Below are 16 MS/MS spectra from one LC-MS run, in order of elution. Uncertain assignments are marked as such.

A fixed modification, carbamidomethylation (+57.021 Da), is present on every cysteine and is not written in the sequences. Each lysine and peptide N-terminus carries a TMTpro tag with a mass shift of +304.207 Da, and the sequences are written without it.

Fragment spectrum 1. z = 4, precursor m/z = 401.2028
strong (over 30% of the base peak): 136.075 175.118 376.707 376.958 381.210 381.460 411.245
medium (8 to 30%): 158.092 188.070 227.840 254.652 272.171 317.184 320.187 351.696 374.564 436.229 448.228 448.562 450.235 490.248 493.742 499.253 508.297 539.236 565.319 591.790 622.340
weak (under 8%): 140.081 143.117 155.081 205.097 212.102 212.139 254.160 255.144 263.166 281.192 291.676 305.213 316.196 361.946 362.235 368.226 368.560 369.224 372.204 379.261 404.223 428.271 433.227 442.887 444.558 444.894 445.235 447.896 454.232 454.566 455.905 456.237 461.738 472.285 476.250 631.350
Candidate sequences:
  GRDS[Phospho]YGGPPRR 99%
Precursor neutral mass: 1600.782 Da
Peak assignments: 376.707 [parent-98^4] | 175.118 [y1] | 376.958 [parent-98^4 iso1] | 411.245 [y3-17] | 136.075 [imm Y] | 490.248 [b7-98^2] | 320.187 [y6^2] | 436.229 [y8-98^2] | 622.340 [y6-17] | 254.652 [y4-17^2] | 351.696 [b4-98^2] | 508.297 [y4-17] | 493.742 [y9-98^2] | 317.184 [b3^2] | 565.319 [y5-17] | 539.236 [b7^2] | 158.092 [y1-17] | 428.271 [y3] | 291.676 [y5^2] | 362.235 [b1] | 263.166 [y4^2] | 433.227 [b5-98^2] | 155.081 [internal GP] | 254.160 [internal PR] | 305.213 [whole tag] | 461.738 [b6-98^2] | 212.102 [internal GGP]

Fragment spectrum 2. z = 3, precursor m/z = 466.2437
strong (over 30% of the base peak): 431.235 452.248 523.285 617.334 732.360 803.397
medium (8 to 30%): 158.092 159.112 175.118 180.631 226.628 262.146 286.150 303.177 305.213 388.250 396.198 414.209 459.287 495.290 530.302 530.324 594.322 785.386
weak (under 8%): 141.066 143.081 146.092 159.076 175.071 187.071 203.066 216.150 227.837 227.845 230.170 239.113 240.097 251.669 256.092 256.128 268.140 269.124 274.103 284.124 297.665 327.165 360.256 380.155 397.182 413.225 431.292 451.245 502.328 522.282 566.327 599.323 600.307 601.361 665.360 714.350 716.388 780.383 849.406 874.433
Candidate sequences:
  M[Oxidation]AAADSVQQR 99%
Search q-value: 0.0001 | Precursor neutral mass: 1395.709 Da
Peak assignments: 523.285 [b2] | 452.248 [b1] | 617.334 [y5] | 732.360 [y6] | 803.397 [y7] | 431.235 [y3] | 594.322 [b3] | 305.213 [whole tag] | 175.118 [y1] | 459.287 [b2-64] | 530.302 [y4] | 495.290 [a2] | 303.177 [y2] | 530.324 [b3-64] | 414.209 [y3-17] | 286.150 [y2-17] | 158.092 [y1-17] | 785.386 [y7-18] | 714.350 [y6-18] | 143.081 [internal AA] | 256.092 [internal ADS-18] | 665.360 [b4] | 187.071 [internal AD] | 274.103 [internal ADS] | 566.327 [a3] | 413.225 [y3-18] | 716.388 [b5-64] | 780.383 [b5] | 203.066 [internal DS] | 159.076 [internal AD-28] | 599.323 [y5-18] | 874.433 [y8] | 601.361 [b4-64] | 175.071 [internal DS-28] | 849.406 [b6-18] | 600.307 [y5-17]

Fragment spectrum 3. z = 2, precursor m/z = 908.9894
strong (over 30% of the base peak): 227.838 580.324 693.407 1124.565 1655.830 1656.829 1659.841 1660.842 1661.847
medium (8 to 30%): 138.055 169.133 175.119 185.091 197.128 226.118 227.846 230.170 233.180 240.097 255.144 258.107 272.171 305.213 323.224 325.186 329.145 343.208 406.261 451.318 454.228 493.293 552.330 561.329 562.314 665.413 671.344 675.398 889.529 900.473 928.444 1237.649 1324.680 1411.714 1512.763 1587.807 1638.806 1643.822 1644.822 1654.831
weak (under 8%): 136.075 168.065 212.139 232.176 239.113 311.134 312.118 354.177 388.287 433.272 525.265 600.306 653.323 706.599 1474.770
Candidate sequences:
  TSSIPVQEAQEAPR 99%
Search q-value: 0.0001 | Precursor neutral mass: 1815.964 Da
Peak assignments: 1124.565 [y10] | 693.407 [b4] | 580.324 [b3] | 255.144 [y2-17] | 671.344 [y6] | 305.213 [whole tag] | 343.208 [y3] | 1411.714 [y13] | 175.119 [y1] | 454.228 [internal PVQE] | 325.186 [internal PVQ] | 272.171 [y2] | 665.413 [a4] | 1324.680 [y12] | 406.261 [b1] | 675.398 [b4-18] | 889.529 [b6] | 329.145 [internal QEA] | 1237.649 [y11] | 928.444 [y8] | 562.314 [b3-18] | 900.473 [parent-17^2] | 493.293 [b2] | 552.330 [a3] | 311.134 [internal QEA-18] | 600.306 [y5] | 525.265 [internal PVQEA] | 1474.770 [b11] | 653.323 [internal PVQEAQ]

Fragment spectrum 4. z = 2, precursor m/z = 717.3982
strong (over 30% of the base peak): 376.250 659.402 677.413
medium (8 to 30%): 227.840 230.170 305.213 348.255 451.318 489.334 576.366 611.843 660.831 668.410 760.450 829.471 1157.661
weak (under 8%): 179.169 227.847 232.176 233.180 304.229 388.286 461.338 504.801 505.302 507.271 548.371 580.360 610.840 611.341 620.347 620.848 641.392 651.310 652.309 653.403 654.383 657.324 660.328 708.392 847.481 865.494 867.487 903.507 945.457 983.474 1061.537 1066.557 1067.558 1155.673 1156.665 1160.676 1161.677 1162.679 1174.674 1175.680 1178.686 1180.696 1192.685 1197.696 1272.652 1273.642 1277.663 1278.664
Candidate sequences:
  AIST[Phospho]PEK 99%
Precursor neutral mass: 1432.782 Da
Peak assignments: 677.413 [y3] | 659.402 [b4-98] | 376.250 [b1] | 668.410 [parent-98^2] | 489.334 [b2] | 451.318 [y1] | 305.213 [whole tag] | 760.450 [y4-98] | 576.366 [b3] | 348.255 [a1] | 847.481 [y5-98] | 461.338 [a2] | 708.392 [parent-18^2] | 983.474 [b6] | 580.360 [y2] | 548.371 [a3] | 945.457 [y5]

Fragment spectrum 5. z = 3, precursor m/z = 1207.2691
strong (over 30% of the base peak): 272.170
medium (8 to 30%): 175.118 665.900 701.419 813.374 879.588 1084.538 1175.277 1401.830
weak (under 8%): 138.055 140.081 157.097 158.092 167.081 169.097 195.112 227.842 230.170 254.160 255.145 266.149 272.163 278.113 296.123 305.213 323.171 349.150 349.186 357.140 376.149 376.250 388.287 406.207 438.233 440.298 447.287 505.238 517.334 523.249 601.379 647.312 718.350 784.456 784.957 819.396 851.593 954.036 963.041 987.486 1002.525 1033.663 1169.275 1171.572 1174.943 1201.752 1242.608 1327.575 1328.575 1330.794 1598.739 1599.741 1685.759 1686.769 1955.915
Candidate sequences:
  AAKPGPAEAPS[Phospho]PTASPSGDASPPATAPYDPR 95%
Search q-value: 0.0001 | Precursor neutral mass: 3618.785 Da
Peak assignments: 272.170 [y2] | 879.588 [b3] | 175.118 [y1] | 1401.830 [b9] | 701.419 [b9^2] | 665.900 [b8^2] | 1084.538 [y10] | 1599.741 [y16 iso1] | 784.957 [b11-98^2 iso1] | 784.456 [b11-98^2] | 1330.794 [b8] | 255.145 [y2-17] | 376.250 [b1] | 647.312 [y5] | 1598.739 [y16] | 440.298 [b3^2] | 447.287 [b2] | 305.213 [whole tag] | 1242.608 [y12] | 851.593 [a3] | 523.249 [internal PGPAEA] | 1686.769 [y17 iso1] | 601.379 [b7^2] | 438.233 [internal PPATA] | 517.334 [b5^2] | 1685.759 [y17] | 1033.663 [b5] | 254.160 [y2-18] | 1171.572 [y11] | 158.092 [y1-17] | 718.350 [y6] | 357.140 [internal PSGD] | 1201.752 [b7] | 987.486 [y9] | 323.171 [internal PGPA] | 376.149 [internal PYD] | 195.112 [internal PP] | 1002.525 [b15-18^2] | 169.097 [internal PA] | 266.149 [internal PPA] | 819.396 [y7]

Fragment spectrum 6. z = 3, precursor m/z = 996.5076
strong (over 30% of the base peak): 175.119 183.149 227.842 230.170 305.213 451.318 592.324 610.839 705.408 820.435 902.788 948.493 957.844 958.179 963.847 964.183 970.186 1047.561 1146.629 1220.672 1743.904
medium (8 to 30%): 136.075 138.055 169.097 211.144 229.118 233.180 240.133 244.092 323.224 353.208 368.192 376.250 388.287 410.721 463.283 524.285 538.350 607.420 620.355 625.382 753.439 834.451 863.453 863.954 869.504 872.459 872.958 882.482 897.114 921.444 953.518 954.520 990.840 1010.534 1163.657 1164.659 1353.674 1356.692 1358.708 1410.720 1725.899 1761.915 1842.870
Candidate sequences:
  ASEIDQVVPAAQSS[Phospho]PINCEKR 85%
  ASEIDQVVPAAQS[Phospho]SPINCEKR 10%
Precursor neutral mass: 2986.501 Da
Peak assignments, taking the likeliest candidate: 592.324 [b3] | 948.493 [b6] | 964.183 [parent-98^3 iso1] | 820.435 [b5] | 1146.629 [b8] | 1047.561 [b7] | 610.839 [y7^2] | 705.408 [b4] | 305.213 [whole tag] | 1743.904 [y13-98] | 963.847 [parent-98^3] | 1220.672 [y7] | 183.149 [internal PI-28] | 175.119 [y1] | 376.250 [b1] | 244.092 [internal DQ] | 169.097 [internal PA] | 872.958 [y13-98^2 iso1] | 463.283 [b2] | 240.133 [internal PAA] | 921.444 [y13^2] | 872.459 [y13-98^2] | 211.144 [internal PI] | 607.420 [y2] | 368.192 [internal PAAQ] | 1010.534 [y5] | 229.118 [internal ID] | 990.840 [parent-17^3]

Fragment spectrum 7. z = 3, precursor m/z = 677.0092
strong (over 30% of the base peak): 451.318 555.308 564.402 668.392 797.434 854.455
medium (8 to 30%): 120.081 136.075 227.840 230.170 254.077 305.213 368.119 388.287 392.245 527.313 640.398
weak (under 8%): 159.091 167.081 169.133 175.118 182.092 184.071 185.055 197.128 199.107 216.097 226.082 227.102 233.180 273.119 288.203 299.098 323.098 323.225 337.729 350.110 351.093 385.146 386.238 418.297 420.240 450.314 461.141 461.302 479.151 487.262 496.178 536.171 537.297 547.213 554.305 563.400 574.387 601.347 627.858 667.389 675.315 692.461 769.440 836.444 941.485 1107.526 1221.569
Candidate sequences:
  SYLEGSS[Phospho]DNQLK 98%
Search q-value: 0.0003 | Precursor neutral mass: 2028.006 Da
Peak assignments: 451.318 [y1] | 564.402 [y2] | 854.455 [b5] | 555.308 [b2] | 797.434 [b4] | 668.392 [b3] | 305.213 [whole tag] | 392.245 [b1] | 136.075 [imm Y] | 527.313 [a2] | 640.398 [a3] | 836.444 [b5-18] | 537.297 [b2-18] | 769.440 [a4] | 692.461 [y3] | 941.485 [b6]

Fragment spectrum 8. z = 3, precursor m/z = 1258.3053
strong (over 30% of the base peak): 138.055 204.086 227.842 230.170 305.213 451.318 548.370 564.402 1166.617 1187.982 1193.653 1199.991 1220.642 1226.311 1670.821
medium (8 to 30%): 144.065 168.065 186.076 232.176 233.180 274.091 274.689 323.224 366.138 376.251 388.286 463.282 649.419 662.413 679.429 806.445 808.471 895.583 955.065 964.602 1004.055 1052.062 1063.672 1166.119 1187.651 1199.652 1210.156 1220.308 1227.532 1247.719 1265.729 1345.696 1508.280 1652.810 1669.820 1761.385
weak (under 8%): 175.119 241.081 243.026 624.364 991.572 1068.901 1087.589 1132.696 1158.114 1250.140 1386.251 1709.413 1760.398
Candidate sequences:
  ASKS[Phospho]VS[Phospho]NGTAKPATSENFDEDLK 65%
  ASKSVS[Phospho]NGT[Phospho]AKPATSENFDEDLK 15%
  ASKS[Phospho]VSNGT[Phospho]AKPATSENFDEDLK 15%
Precursor neutral mass: 3771.894 Da
Peak assignments, taking the likeliest candidate: 451.318 [y1] | 564.402 [y2] | 1166.617 [y16^2 iso1] | 305.213 [whole tag] | 808.471 [y4] | 1669.820 [y12] | 1166.119 [y16^2] | 895.583 [b3] | 964.602 [b4-98] | 679.429 [y3] | 1063.672 [b5-98] | 376.251 [b1] | 463.282 [b2]

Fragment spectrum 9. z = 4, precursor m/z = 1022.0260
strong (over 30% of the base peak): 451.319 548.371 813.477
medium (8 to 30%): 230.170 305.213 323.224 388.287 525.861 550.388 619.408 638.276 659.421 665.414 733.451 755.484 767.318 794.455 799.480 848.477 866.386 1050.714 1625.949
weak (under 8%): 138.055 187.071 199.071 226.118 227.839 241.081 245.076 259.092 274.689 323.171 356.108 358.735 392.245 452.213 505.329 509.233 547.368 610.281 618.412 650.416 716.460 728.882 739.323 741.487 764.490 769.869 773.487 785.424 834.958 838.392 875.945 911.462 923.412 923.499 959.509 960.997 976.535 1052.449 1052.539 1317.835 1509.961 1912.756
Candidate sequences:
  SILKPST[Phospho]PIPPQEGEEVGESSEEQDNAPK 60%
  SILKPS[Phospho]TPIPPQEGEEVGESSEEQDNAPK 30%
Precursor neutral mass: 4084.075 Da
Peak assignments, taking the likeliest candidate: 548.371 [y2] | 813.477 [b9^2] | 451.319 [y1] | 659.421 [b7-98^2] | 1050.714 [b4] | 525.861 [b4^2] | 619.408 [y3] | 638.276 [internal PPQEGE] | 305.213 [whole tag] | 848.477 [y5] | 1625.949 [b9] | 733.451 [y4] | 618.412 [b3] | 452.213 [internal PPQE] | 241.081 [internal EE-18] | 764.490 [b9-98^2] | 1317.835 [b7-98] | 505.329 [b2] | 259.092 [internal EE] | 323.171 [internal PPQ] | 187.071 [internal EG] | 226.118 [internal PQ] | 392.245 [b1] | 976.535 [y6] | 274.689 [y2^2] | 959.509 [y6-17] | 509.233 [internal PPQEG]

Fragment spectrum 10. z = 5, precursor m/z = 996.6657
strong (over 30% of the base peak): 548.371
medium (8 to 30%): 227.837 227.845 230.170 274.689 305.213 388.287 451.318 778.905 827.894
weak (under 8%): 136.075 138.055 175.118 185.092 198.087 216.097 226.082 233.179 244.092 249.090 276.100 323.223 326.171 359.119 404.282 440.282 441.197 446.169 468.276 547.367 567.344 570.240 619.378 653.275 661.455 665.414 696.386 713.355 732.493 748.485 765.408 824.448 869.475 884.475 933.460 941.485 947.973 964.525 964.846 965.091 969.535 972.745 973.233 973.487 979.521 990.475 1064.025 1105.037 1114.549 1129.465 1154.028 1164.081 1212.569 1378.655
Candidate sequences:
  YVES[Phospho]DDEKPLDDETVNEDASNENSENDITM[Oxidation]QSLPK 90%
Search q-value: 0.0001 | Precursor neutral mass: 4978.292 Da
Peak assignments: 548.371 [y2] | 451.318 [y1] | 827.894 [b8^2] | 778.905 [b8-98^2] | 305.213 [whole tag] | 274.689 [y2^2] | 661.455 [y3] | 748.485 [y4] | 468.276 [b1] | 1154.028 [b14-18^2] | 244.092 [internal NE] | 326.171 [internal PLD] | 276.100 [internal M[Oxidation]Q] | 567.344 [b2] | 570.240 [internal PLDDE] | 226.082 [internal NE-18] | 990.475 [b11^2] | 216.097 [internal QS] | 1212.569 [b15^2] | 440.282 [a1] | 249.090 [internal TM[Oxidation]] | 696.386 [b3] | 359.119 [internal NED] | 198.087 [internal QS-18] | 941.485 [b11-98^2] | 765.408 [b4-98] | 136.075 [imm Y] | 441.197 [internal PLDD]

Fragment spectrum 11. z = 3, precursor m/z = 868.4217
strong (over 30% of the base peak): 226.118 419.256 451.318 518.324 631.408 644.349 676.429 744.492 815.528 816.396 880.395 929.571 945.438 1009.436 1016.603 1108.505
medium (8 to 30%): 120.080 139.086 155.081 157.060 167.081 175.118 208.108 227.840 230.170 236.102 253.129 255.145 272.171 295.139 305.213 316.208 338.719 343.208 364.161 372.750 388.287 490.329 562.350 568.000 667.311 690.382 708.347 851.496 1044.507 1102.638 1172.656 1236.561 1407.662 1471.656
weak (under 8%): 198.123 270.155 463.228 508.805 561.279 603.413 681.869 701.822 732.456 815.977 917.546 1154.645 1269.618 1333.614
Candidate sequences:
  NVLLANSSS[Phospho]PQVEGDFAM[Oxidation]APR 95%
  NVLLANSS[Phospho]SPQVEGDFAM[Oxidation]APR 5%
Precursor neutral mass: 2602.243 Da
Peak assignments, taking the likeliest candidate: 631.408 [b3] | 518.324 [b2] | 744.492 [b4] | 945.438 [y9-64] | 815.528 [b5] | 1009.436 [y9] | 226.118 [internal PQ] | 419.256 [b1] | 880.395 [y8] | 816.396 [y8-64] | 929.571 [b6] | 1108.505 [y10] | 1016.603 [b7] | 644.349 [y6-64] | 1044.507 [y10-64] | 272.171 [y2] | 305.213 [whole tag] | 255.145 [y2-17] | 1172.656 [b9-98] | 120.080 [imm F] | 343.208 [y3] | 708.347 [y6] | 490.329 [a2] | 175.118 [y1] | 667.311 [y12^2] | 1236.561 [y11] | 603.413 [a3] | 198.123 [internal PQ-28] | 1333.614 [y12] | 1269.618 [y12-64] | 561.279 [y5] | 701.822 [y13-98^2]

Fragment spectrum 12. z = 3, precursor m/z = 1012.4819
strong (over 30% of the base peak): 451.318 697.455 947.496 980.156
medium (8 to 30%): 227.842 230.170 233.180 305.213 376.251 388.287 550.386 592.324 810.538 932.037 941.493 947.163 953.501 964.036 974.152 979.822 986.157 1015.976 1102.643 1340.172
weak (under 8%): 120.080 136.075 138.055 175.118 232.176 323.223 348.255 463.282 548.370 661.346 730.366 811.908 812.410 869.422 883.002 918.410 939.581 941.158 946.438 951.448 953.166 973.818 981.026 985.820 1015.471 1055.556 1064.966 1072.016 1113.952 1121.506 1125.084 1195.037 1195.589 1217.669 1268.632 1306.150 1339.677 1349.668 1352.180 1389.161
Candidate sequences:
  ASES[Phospho]S[Phospho]SEEKDDYEIFVK 60%
  ASES[Phospho]SS[Phospho]EEKDDYEIFVK 25%
  ASESS[Phospho]S[Phospho]EEKDDYEIFVK 15%
Precursor neutral mass: 3034.424 Da
Peak assignments, taking the likeliest candidate: 451.318 [y1] | 697.455 [y3] | 550.386 [y2] | 305.213 [whole tag] | 376.251 [b1] | 592.324 [b3] | 810.538 [y4] | 979.822 [parent-98^3] | 1102.643 [y6] | 463.282 [b2] | 120.080 [imm F] | 661.346 [b4-98] | 1217.669 [y7] | 939.581 [y5] | 136.075 [imm Y] | 348.255 [a1] | 918.410 [b11-98^2] | 883.002 [y9^2] | 1055.556 [y12^2]

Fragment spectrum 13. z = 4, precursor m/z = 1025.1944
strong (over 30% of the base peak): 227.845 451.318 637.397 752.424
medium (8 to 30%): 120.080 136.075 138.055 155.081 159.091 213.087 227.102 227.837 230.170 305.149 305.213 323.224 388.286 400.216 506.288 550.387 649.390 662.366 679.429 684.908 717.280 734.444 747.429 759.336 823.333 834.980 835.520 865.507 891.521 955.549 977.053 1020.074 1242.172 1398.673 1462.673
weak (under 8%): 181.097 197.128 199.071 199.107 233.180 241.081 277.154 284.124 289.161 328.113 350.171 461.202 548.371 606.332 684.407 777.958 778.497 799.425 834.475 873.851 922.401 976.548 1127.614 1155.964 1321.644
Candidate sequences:
  M[Oxidation]RSEPDDS[Phospho]DPFSFDGPEIM[Oxidation]GCTGCQIDWK 40%
  M[Oxidation]RS[Phospho]EPDDSDPFSFDGPEIM[Oxidation]GCTGCQIDWK 15%
Precursor neutral mass: 4096.748 Da
Peak assignments, taking the likeliest candidate: 451.318 [y1] | 752.424 [y3] | 637.397 [y2] | 305.213 [whole tag] | 717.280 [b9^2] | 120.080 [imm F] | 865.507 [y4] | 159.091 [imm W] | 328.113 [internal PDD] | 284.124 [internal GPE] | 873.851 [b12-18^2]

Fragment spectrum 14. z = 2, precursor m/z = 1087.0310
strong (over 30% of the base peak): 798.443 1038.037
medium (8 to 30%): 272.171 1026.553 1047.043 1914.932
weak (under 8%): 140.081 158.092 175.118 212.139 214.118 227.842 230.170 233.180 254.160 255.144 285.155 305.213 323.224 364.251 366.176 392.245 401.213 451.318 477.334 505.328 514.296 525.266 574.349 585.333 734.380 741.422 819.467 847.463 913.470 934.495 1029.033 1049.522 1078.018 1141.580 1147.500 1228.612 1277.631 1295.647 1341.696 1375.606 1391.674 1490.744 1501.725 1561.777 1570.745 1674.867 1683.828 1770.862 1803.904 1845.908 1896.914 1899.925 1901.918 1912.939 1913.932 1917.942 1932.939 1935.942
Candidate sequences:
  SLS[Phospho]CLSDLDGGVALEPR 99%
Precursor neutral mass: 2172.047 Da
Peak assignments: 1038.037 [parent-98^2] | 798.443 [y8] | 272.171 [y2] | 1026.553 [y10] | 1277.631 [b9-98] | 175.118 [y1] | 392.245 [b1] | 255.144 [y2-17] | 1049.522 [b7-98] | 1228.612 [y12] | 574.349 [b3-98] | 1501.725 [y14] | 305.213 [whole tag] | 585.333 [y5] | 1803.904 [b15-98] | 734.380 [b4-98] | 913.470 [y9] | 1683.828 [y16-98] | 505.328 [b2] | 1141.580 [y11] | 1341.696 [y13] | 1078.018 [parent-18^2] | 847.463 [b5-98] | 158.092 [y1-17] | 401.213 [y3] | 514.296 [y4] | 1561.777 [b13-98] | 741.422 [y7] | 364.251 [a1] | 1391.674 [b11-98] | 1674.867 [b14-98] | 1490.744 [b12-98] | 214.118 [internal GGV] | 1375.606 [b9] | 254.160 [y2-18] | 477.334 [a2] | 285.155 [internal GGVA] | 1147.500 [b7] | 934.495 [b6-98]

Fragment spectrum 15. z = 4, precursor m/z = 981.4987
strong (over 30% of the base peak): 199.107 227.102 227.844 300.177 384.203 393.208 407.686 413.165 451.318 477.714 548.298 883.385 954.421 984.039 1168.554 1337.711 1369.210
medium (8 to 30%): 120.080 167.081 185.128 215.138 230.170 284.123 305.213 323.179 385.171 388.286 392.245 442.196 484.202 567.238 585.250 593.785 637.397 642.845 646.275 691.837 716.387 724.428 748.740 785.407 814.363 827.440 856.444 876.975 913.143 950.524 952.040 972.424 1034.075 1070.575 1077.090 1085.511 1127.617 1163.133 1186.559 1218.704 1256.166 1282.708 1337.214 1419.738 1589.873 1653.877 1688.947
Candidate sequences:
  SSS[Phospho]PASALTPEGEATSVTLVEELSLQEAM[Oxidation]RK 65%
  SS[Phospho]SPASALTPEGEATSVTLVEELSLQEAM[Oxidation]RK 30%
Precursor neutral mass: 3921.966 Da
Peak assignments, taking the likeliest candidate: 548.298 [b3-98] | 1369.210 [y22^2] | 451.318 [y1] | 1168.554 [b9-18] | 954.421 [b7-18] | 1337.711 [y22-64^2 iso1] | 883.385 [b6-18] | 984.039 [y14^2] | 227.102 [internal PE] | 199.107 [internal TP] | 413.165 [internal PEGE] | 646.275 [b3] | 1337.214 [y22-64^2] | 284.123 [internal PEG] | 952.040 [y14-64^2] | 814.363 [b5] | 392.245 [b1] | 913.143 [y22^3] | 215.138 [internal LT] | 1085.511 [b8] | 1163.133 [y18^2] | 305.213 [whole tag] | 1077.090 [y16^2] | 876.975 [y12^2] | 484.202 [internal PEGEA] | 972.424 [b7] | 1419.738 [y23^2] | 385.171 [internal TPEG] | 585.250 [internal PEGEAT] | 827.440 [y11^2] | 1688.947 [y12-64] | 1218.704 [y8-64] | 1589.873 [y11-64] | 1282.708 [y8] | 1127.617 [y17^2] | 1653.877 [y11] | 1256.166 [y20^2] | 185.128 [internal AL] | 716.387 [b5-98] | 1186.559 [b9]

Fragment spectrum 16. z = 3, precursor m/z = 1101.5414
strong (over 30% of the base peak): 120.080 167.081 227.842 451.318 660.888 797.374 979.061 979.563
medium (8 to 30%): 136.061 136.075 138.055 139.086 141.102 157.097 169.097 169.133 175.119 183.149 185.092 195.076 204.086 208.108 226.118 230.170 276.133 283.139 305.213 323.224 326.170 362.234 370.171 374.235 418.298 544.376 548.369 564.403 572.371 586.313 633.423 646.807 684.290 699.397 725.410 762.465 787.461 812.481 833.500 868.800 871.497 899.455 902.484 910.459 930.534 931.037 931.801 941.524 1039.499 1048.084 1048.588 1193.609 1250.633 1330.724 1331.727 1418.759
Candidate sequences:
  S[Phospho]PDILETTSFQALSPANSQAES[Phospho]IK 90%
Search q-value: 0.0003 | Precursor neutral mass: 3301.602 Da
Peak assignments: 451.318 [y1] | 797.374 [b4] | 120.080 [imm F] | 1048.588 [y7-98] | 684.290 [b3] | 305.213 [whole tag] | 1039.499 [b6] | 910.459 [b5] | 564.403 [y2] | 586.313 [b3-98] | 283.139 [internal PAN] | 699.397 [b4-98] | 762.465 [y4-98] | 1330.724 [y10-98] | 633.423 [y3-98] | 812.481 [b5-98] | 833.500 [y5-98] | 326.170 [internal PDI] | 941.524 [b6-98] | 370.171 [internal SPAN]

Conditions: Species: Homo sapiens. Sample details: method: TMTpro 18-plex, Orbitrap HCD MS2. Enzyme used for proteolysis: trypsin. Fragmentation: HCD.